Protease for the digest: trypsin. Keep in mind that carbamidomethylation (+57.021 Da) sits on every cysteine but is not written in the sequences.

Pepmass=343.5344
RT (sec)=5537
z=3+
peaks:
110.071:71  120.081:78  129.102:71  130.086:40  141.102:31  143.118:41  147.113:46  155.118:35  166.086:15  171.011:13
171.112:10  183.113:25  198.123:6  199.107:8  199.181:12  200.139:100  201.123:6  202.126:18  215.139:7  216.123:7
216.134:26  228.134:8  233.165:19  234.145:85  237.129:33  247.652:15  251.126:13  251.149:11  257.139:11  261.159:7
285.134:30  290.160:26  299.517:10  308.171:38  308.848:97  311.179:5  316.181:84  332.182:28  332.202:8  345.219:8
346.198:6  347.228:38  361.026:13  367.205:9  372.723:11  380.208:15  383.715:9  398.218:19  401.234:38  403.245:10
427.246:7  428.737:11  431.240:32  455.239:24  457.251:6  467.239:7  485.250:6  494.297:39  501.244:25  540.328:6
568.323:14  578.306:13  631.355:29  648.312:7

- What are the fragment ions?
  {"200.139": "a2", "234.145": "y2", "316.181": "y5++", "120.081": "imm. F", "129.102": "y1-H2O", "110.071": "imm. H", "147.113": "y1", "143.118": "internal-IG-CO", "130.086": "y1-NH3", "494.297": "y4", "347.228": "y3", "308.171": "internal-GLH", "401.234": "y7++", "285.134": "internal-HF", "631.355": "y5", "216.134": "y2-H2O", "183.113": "internal-IS-H2O", "455.239": "internal-GLHF", "233.165": "internal-FI-CO", "398.218": "internal-LHF", "247.652": "y4++", "372.723": "y6++", "251.149": "internal-LH", "257.139": "internal-HF-CO", "171.112": "internal-IG", "228.134": "b2", "261.159": "internal-FI", "201.123": "internal-IS", "485.250": "internal-HFIS"}

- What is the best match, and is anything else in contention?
  NIGLHFISK
Estimated confidence: 99%

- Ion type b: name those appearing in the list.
  b2.

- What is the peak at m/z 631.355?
  m/z 631.355 is identified as y5, representing the last 5 residues (HFISK), charge 1+.